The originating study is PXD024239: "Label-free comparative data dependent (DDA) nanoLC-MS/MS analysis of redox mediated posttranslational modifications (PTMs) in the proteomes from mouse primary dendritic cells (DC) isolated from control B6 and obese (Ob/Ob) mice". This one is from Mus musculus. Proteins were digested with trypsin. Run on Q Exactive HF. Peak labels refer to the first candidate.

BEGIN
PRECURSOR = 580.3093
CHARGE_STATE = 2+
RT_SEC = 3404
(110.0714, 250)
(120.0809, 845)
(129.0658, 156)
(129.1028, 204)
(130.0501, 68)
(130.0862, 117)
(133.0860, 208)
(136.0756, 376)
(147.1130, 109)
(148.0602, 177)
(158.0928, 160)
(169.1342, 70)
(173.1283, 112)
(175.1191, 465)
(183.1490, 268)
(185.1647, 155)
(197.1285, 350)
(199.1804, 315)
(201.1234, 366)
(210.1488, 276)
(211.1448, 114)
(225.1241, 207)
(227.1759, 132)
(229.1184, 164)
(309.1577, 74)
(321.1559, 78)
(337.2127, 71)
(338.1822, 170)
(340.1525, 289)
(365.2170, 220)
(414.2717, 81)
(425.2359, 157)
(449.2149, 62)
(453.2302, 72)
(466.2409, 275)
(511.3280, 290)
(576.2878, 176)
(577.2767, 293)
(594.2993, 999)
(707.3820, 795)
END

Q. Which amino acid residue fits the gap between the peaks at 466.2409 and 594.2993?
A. Gap 128.0584: glutamine (Q), residue mass 128.0586.

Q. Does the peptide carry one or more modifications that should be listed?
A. Yes, the peptide bears cyclisation to pyroglutamate on the N-terminus.

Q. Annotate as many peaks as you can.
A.
- 594.2993: y_4
- 707.3820: y_5
- 175.1191: y_1
- 136.0756: Imm-Y
- 201.1234: int(ID-CO)
- 197.1285: a_2
- 199.1804: int(LI-CO)
- 577.2767: y_4-NH3
- 340.1525: b_3
- 466.2409: y_3
- 225.1241: b_2
- 576.2878: y_4-H2O
- 338.1822: y_2
- 229.1184: int(ID)
- 158.0928: y_1-NH3
- 425.2359: a_4
- 227.1759: int(LI)
- 321.1559: y_2-NH3
- 453.2302: b_4
- 449.2149: y_3-NH3

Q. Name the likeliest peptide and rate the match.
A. [Gln->pyro-Glu]-QIDLIQQYR (very high)

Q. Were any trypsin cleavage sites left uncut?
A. The peptide contains none.

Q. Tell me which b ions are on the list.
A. b2, b3 and b4.